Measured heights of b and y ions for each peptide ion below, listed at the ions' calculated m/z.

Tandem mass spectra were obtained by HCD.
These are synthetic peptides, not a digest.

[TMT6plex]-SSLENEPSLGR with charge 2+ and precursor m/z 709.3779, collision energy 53
175.119 869 y1
232.140 270 y2
317.202 699 b1
345.224 120 y3
404.234 999 b2
432.257 50 y4
517.318 440 b3
529.309 370 y5
646.361 420 b4
658.352 10 y6
760.404 200 b5
772.395 20 y7
889.446 50 b6

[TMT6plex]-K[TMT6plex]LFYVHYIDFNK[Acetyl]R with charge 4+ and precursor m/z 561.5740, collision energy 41
175.119 100 y1
294.218 30 b1^2
345.224 30 y2
350.760 80 b2^2
416.262 40 b6^3
424.294 519 b3^2
459.267 50 y3
505.826 999 b4^2
555.360 809 b5^2
587.428 20 b1
606.336 310 y4
623.889 120 b6^2
700.512 20 b2
721.363 380 y5
834.447 240 y6
847.581 50 b3
997.510 120 y7
1010.644 100 b4
1109.712 70 b5
1134.569 20 y8

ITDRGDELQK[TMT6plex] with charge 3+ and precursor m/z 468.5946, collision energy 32
215.139 70 b2
252.671 30 y2^2
309.213 20 y3^2
376.276 949 y1
394.183 50 b7^2
504.334 859 y2
537.809 90 y7^2
595.322 290 y8^2
617.418 50 y3
645.846 859 y9^2
658.315 220 b6
746.461 40 y4
787.358 999 b7
900.442 180 b8